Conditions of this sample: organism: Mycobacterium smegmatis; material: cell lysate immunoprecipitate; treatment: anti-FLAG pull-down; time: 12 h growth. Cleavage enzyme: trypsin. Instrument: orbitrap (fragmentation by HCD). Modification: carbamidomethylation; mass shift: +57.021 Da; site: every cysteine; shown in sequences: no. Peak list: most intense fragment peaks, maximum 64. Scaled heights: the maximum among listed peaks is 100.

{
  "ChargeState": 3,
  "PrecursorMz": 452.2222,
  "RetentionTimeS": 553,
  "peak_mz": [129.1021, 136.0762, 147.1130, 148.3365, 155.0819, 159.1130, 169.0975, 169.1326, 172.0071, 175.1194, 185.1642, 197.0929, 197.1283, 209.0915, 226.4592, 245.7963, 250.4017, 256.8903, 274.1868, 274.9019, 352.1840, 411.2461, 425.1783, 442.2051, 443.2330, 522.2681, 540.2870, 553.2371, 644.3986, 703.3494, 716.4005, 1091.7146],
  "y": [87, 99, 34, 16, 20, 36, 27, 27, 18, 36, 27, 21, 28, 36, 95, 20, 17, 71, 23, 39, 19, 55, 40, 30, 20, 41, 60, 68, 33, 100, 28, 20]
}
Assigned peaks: y1+ +R 175.1194; y2+ +V 274.1868; y3+ +H 411.2461; y4+ +E 540.2870; y5+ +Y 703.3494; y5++ 352.1840; b4+ 425.1783; b5+ +Q 553.2371; imm. Y 136.0762
Proposed peptide: HSEAQVYEHVR
Conf.: 99%
Modified residues: none; Molecular formula: C58H87N19O19; Precursor mass error: +1.6 ppm; Residues whose order the peaks leave open: H1-A4